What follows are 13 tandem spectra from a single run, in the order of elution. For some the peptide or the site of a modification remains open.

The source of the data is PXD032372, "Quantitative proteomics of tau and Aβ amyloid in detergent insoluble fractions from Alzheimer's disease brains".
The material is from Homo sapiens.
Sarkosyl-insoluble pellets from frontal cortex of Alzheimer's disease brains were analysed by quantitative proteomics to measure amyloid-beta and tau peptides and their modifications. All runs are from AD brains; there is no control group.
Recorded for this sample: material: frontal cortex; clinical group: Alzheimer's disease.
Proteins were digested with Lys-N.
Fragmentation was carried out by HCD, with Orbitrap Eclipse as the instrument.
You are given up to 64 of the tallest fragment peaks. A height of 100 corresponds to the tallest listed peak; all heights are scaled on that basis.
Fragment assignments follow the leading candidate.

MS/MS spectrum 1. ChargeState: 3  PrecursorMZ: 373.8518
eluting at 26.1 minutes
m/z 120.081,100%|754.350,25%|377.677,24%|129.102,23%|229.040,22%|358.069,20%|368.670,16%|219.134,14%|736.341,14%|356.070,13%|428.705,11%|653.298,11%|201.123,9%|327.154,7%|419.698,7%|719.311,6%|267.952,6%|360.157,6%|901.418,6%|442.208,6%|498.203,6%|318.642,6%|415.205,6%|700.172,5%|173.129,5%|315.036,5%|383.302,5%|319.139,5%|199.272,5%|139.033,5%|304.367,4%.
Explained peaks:
- 219.134: y2
- 653.298: b6
- 327.154: b6(2+)
- 754.350: b7
- 377.677: b7(2+)
- 901.418: b8
- 201.123: y2-H2O
- 120.081: b2-H2O(2+)
- 318.642: b6-NH3(2+)
- 736.341: b7-H2O
- 368.670: b7-H2O(2+)
- 442.208: b8-H2O(2+)
Ranking:
1. KQHGSN(deam)TFTV	tentative
2. KQ(deam)HGSNTFTV	doubtful
Same sequence; the site is what is uncertain.

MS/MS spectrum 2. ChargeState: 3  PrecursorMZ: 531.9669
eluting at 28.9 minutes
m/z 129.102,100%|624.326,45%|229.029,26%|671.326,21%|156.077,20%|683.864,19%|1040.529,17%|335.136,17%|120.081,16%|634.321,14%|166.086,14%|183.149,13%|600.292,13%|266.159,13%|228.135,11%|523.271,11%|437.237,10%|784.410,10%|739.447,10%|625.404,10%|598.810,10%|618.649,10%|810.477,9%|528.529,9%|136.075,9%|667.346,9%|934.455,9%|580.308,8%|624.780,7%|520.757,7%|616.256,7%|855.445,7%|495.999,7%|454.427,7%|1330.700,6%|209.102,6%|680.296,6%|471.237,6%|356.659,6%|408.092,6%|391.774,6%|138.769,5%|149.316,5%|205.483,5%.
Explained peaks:
- 335.136: y2
- 600.292: y4
- 671.326: y5
- 784.410: y6
- 855.445: y7
- 1040.529: y9
- 598.810: y11(2+)
- 634.321: y12(2+)
- 683.864: y13(2+)
- 625.404: b7
- 739.447: b8
- 810.477: b9
- 228.135: int VAG
- 136.075: imm Y
Ranking:
1. KVVAGVANALAHKYH(ox)	doubtful
2. KVVAGVANALAH(ox)KYH	doubtful
Same sequence; the site is what is uncertain.

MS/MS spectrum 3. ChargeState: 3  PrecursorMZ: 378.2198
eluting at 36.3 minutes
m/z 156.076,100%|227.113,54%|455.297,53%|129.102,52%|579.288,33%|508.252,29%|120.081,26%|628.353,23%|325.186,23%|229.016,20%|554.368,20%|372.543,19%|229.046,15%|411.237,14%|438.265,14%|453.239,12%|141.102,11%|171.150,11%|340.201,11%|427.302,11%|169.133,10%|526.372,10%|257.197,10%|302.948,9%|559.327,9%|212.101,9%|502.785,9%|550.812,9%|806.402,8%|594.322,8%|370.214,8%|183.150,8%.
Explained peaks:
- 156.076: y1
- 227.113: y2
- 340.201: y3
- 411.237: y4
- 508.252: y5
- 579.288: y6
- 806.402: y9
- 453.239: y10(2+)
- 502.785: y11(2+)
- 455.297: b5
- 554.368: b6
- 438.265: b5-NH3
- 427.302: a5
- 526.372: a6
- 372.543: prec-NH3(3+)
Ranking:
1. KVVAGVAN(-nh3)ALAH	leaning

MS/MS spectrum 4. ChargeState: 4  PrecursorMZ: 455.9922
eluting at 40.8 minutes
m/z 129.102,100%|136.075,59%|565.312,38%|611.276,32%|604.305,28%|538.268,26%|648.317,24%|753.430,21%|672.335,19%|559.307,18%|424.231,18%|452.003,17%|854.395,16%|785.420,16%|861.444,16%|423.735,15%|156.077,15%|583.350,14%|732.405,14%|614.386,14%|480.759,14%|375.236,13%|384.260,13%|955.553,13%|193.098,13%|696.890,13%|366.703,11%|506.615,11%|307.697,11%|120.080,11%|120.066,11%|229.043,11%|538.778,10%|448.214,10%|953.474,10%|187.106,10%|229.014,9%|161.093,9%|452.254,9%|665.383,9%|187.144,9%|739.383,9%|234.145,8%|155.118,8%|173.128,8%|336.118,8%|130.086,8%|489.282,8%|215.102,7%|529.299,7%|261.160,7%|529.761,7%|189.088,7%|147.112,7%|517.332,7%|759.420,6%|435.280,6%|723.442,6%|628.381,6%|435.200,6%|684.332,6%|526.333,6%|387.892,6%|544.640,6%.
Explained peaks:
- 375.236: y3
- 489.282: y4
- 604.305: y5
- 732.405: y6
- 366.703: y6(2+)
- 538.268: y9(2+)
- 648.317: y11(2+)
- 384.260: b4
- 526.333: b6
- 583.350: b7
- 861.444: b9
- 480.759: b10(2+)
- 529.761: y9-NH3(2+)
- 336.118: int GYD
- 136.075: imm Y
Ranking:
1. KALAAAGYDVEKN(deam)NSRI	leaning
2. KALAAAGYDVEKNN(deam)SRI	doubtful
Same sequence; the site is what is uncertain.

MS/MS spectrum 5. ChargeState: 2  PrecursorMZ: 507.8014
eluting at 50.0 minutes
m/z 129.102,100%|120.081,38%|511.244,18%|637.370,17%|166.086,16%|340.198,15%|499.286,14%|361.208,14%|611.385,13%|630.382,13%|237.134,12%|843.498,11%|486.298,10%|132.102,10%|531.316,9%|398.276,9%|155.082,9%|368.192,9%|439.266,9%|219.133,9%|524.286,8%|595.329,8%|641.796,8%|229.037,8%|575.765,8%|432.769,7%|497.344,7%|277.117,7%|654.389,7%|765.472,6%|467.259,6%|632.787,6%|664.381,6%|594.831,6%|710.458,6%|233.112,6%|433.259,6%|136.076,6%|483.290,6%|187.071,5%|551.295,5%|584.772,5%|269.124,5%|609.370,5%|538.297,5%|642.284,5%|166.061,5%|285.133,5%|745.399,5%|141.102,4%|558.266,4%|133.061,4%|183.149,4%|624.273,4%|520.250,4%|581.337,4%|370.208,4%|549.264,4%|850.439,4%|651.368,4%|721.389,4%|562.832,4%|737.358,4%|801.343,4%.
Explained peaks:
- 233.112: y2
- 361.208: y3
- 531.316: y5
- 630.382: y6
- 843.498: y9
- 654.389: b7
- 269.124: b3-NH3
- 368.192: b4-NH3
- 467.259: b5-NH3
- 524.286: b6-NH3
- 637.370: b7-NH3
- 765.472: b8-NH3
- 432.769: b9-NH3(2+)
- 499.286: prec-NH3(2+)
- 398.276: int VGIK
Ranking:
1. (carb)-KGGVVGIKVD	fairly confident
Intensity explained: 24%
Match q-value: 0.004
Taxon: Homo sapiens
Order not fixed by the main ion series: G2-V4, G6-I7, V9-D10

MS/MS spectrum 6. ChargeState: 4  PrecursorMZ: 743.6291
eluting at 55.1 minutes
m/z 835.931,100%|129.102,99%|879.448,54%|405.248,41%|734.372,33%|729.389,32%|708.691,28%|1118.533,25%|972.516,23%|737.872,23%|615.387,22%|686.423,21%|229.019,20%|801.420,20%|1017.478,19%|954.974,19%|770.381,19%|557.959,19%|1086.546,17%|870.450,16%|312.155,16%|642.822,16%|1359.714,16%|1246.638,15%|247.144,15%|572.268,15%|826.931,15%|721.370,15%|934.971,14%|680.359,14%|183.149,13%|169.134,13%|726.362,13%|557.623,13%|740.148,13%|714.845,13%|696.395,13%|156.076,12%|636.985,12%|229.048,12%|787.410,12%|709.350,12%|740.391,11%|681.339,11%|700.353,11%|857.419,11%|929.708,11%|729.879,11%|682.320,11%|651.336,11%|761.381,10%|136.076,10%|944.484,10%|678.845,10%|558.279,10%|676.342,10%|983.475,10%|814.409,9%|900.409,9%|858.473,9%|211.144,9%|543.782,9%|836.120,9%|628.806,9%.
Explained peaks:
- 572.268: y5
- 700.353: y6
- 801.420: y7
- 1017.478: y9
- 1118.533: y10
- 1246.638: y11
- 1359.714: y12
- 680.359: y12(2+)
- 737.872: y13(2+)
- 787.410: y14(2+)
- 835.931: y15(2+)
- 557.623: y15(3+)
- 879.448: y16(2+)
- 405.248: b3
- 615.387: b5
- 686.423: b6
- 858.473: b8
- 972.516: b9
- 1086.546: b10
- 543.782: b10(2+)
- 651.336: b12(2+)
- 826.931: y15-H2O(2+)
- 870.450: y16-H2O(2+)
- 934.971: y17-NH3(2+)
- 642.822: b12-NH3(2+)
- 740.391: b14-H2O(2+)
- 183.149: int PI-CO
- 211.144: int PI
- 312.155: int PVD
- 136.076: imm Y
- 557.959: y15(3+) isotope
Ranking:
1. KLYPIAN(deam)GNNQSPVDIKTSETKHDTSL	fairly confident
Intensity explained: 54%
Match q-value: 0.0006
Taxon: Homo sapiens
Order not fixed by the main ion series: K1-Y3, P4-I5, N7-G8, S19-E20, H23-L27

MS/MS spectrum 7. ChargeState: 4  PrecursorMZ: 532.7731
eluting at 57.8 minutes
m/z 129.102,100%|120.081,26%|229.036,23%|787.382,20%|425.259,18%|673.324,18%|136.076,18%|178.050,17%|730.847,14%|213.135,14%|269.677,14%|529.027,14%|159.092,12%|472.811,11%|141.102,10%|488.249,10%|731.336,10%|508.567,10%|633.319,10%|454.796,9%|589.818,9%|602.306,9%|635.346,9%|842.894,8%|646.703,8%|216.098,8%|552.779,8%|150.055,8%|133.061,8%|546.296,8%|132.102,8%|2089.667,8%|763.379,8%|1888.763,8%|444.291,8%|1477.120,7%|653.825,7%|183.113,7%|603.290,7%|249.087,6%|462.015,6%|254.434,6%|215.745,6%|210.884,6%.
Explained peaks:
- 132.102: y1
- 425.259: y3
- 213.135: y3(2+)
- 269.677: y4(2+)
- 673.324: y11(2+)
- 730.847: y12(2+)
- 787.382: y13(2+)
- 552.779: b10(2+)
- 842.894: y14-NH3(2+)
- 183.113: b2-NH3
Ranking:
1. KAQVQLDS(-h2o)DHLEEDIHRL	doubtful
2. KAQVQLDSD(-h2o)HLEEDIHRL	doubtful
Same sequence; the site is what is uncertain.

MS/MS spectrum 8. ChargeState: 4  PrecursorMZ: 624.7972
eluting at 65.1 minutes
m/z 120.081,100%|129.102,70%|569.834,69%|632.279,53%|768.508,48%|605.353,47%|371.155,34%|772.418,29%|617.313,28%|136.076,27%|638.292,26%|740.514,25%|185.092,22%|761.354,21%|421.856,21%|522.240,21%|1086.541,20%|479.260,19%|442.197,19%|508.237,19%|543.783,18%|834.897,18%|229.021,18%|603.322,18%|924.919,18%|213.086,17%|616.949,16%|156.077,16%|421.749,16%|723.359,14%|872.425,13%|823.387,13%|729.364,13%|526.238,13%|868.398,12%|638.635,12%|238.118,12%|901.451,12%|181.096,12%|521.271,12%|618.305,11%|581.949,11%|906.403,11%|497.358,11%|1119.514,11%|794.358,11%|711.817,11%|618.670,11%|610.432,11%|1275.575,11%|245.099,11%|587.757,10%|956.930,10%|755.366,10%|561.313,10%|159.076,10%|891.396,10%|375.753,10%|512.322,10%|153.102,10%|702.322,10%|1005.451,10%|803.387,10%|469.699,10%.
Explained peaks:
- 469.699: y8(2+)
- 526.238: y9(2+)
- 632.279: y11(2+)
- 421.856: y11(3+)
- 421.749: b7(2+)
- 479.260: b8(2+)
- 1086.541: b9
- 543.783: b9(2+)
- 617.313: b10(2+)
- 723.359: b12(2+)
- 120.081: imm F
Ranking:
1. KLRFPAEDEFPDLSAH(cam)NNHMA	doubtful
2. KLRFPAEDEFPDLSAHNNH(cam)MA	doubtful
Same sequence; the site is what is uncertain.

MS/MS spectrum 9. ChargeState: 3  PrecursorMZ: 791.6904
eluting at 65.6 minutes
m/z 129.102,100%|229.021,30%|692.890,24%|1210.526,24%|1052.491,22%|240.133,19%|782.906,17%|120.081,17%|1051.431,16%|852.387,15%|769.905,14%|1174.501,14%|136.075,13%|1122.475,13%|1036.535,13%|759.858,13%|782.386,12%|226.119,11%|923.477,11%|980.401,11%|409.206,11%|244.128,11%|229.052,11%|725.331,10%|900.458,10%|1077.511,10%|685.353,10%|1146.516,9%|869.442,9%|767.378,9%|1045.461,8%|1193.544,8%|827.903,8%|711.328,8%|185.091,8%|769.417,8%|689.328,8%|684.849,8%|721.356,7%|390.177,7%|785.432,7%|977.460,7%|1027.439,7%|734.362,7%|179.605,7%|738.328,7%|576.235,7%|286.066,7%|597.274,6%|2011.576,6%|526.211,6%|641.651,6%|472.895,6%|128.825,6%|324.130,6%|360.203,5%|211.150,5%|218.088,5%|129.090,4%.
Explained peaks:
- 390.177: y3
- 576.235: y5
- 689.328: y6
- 852.387: y7
- 1052.491: y9
- 980.401: b10
- 1051.431: b11
- 526.211: b11(2+)
- 1122.475: b12
- 136.075: imm Y
Ranking:
1. KYEGSGEDGGAAAQSLYIAN(deam)HAY	fairly confident
Intensity explained: 17%
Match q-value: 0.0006
Taxon: Homo sapiens
Order not fixed by the main ion series: K1-G10, A13-Q14, S15-L16, A19-N20, H21-Y23

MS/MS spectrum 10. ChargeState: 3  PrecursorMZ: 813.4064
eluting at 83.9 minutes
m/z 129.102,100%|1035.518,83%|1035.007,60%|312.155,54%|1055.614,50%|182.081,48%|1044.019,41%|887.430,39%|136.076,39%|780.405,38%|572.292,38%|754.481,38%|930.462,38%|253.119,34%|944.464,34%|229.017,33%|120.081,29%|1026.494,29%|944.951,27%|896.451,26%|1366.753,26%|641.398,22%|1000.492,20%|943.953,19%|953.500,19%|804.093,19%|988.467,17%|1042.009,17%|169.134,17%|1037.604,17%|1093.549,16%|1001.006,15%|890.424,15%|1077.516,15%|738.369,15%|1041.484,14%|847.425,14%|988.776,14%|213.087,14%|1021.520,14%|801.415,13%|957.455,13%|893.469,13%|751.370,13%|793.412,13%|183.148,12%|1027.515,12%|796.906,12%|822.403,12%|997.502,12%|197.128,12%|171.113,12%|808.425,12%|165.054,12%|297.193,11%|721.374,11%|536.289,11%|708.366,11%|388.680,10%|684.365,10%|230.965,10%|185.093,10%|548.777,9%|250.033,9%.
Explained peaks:
- 182.081: y1
- 253.119: y2
- 801.415: b8
- 930.462: b9
- 887.430: b16(2+)
- 943.953: b17(2+)
- 1000.492: b18(2+)
- 1044.019: b19(2+)
- 1093.549: b20(2+)
- 297.193: b3-H2O
- 1026.494: b10-NH3
- 1035.007: b19-H2O(2+)
- 1035.518: b19-NH3(2+)
- 136.076: imm Y
Ranking:
1. KSVTEQGAELSN(deam)EERNLLSVAY	tentative
2. KSVTEQGAELSNEERN(deam)LLSVAY	doubtful
Same sequence; the site is what is uncertain.
Taxon: Homo sapiens

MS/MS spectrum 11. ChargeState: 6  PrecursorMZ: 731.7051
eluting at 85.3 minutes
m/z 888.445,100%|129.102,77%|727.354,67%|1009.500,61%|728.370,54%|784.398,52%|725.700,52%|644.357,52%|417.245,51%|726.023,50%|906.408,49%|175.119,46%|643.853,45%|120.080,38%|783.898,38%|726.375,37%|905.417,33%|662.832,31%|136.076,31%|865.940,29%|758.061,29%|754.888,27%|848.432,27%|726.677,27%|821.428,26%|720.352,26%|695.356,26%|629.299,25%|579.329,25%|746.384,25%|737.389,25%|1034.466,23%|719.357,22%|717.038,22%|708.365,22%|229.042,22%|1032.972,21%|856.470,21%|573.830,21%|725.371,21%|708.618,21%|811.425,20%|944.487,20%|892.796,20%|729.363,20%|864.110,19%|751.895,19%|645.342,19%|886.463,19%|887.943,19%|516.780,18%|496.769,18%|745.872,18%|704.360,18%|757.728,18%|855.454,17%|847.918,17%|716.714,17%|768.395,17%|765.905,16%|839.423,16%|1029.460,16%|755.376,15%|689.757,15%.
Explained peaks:
- 662.832: y11(2+)
- 727.354: y12(2+)
- 783.898: y13(2+)
- 847.918: y14(2+)
- 729.363: y18(3+)
- 496.769: b8(2+)
- 704.360: b12(2+)
- 754.888: b13(2+)
- 811.425: b14(2+)
- 864.110: b22(3+)
- 751.895: y13-CH4SO(2+)
- 839.423: y14-NH3(2+)
- 695.356: b12-H2O(2+)
- 745.872: b13-H2O(2+)
- 120.080: imm F
- 784.398: y13(2+) isotope
Ranking:
1. KC(cam)IIKHPN(deam)GTQETILLNHTFNETQIEWFRAGSALNRM(ox)	tentative
2. KC(cam)IIKHPN(deam)GTQETILLNHTFNETQIEW(ox)FRAGSALNRM	doubtful
Same sequence; the site is what is uncertain.

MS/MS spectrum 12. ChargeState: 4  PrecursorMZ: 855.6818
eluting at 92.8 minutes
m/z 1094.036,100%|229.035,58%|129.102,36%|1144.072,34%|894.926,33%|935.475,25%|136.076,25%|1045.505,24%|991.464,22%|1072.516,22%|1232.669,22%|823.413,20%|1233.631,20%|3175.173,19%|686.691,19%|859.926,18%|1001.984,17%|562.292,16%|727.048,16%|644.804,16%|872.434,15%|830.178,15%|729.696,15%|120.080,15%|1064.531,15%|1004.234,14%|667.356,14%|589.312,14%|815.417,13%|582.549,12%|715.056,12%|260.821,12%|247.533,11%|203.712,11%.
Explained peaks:
- 894.926: y14(2+)
- 1001.984: y16(2+)
- 1045.505: y17(2+)
- 1094.036: y18(2+)
- 729.696: y18(3+)
- 823.413: y28(4+)
- 935.475: b8
- 1232.669: b11
- 1233.631: y21-H2O(2+)
- 120.080: imm F
- 136.076: imm Y
Ranking:
1. KEKYSIGEPTVPSTLAEEFTYNPFMRVRE selected as M+1	tentative

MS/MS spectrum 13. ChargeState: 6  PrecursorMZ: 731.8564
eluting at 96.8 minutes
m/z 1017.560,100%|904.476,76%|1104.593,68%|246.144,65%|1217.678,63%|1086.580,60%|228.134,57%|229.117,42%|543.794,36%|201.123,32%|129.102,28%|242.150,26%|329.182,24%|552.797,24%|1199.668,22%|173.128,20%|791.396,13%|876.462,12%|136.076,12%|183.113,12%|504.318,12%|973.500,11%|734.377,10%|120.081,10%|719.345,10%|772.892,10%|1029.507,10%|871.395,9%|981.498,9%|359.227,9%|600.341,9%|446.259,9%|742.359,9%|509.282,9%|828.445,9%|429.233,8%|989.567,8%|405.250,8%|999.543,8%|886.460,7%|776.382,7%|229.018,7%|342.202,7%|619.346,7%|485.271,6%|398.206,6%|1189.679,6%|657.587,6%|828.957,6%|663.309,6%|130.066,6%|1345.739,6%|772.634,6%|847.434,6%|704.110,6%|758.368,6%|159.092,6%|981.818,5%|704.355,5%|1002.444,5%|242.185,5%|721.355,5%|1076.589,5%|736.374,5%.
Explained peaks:
- 398.206: y3
- 742.359: y6
- 871.395: y7
- 1002.444: y8
- 242.185: b2
- 485.271: b4
- 828.445: b14(2+)
- 876.462: b22(3+)
- 981.498: b24(3+)
- 1029.507: b26(3+)
- 120.081: imm F
- 159.092: imm W
Ranking:
1. KLQN(deam)QRGGRIFLQDIKKPDC(cam)DDWESGLNAMEC(cam)ALHLE	tentative
2. KLQ(deam)NQRGGRIFLQDIKKPDC(cam)DDWESGLNAMEC(cam)ALHLE	doubtful
3. KLQNQRGGRIFLQDIKKPDC(cam)DDWESGLN(deam)AMEC(cam)ALHLE	doubtful
4. KLQNQRGGRIFLQ(deam)DIKKPDC(cam)DDWESGLNAMEC(cam)ALHLE	doubtful
Same sequence; the site is what is uncertain.
Taxon: Homo sapiens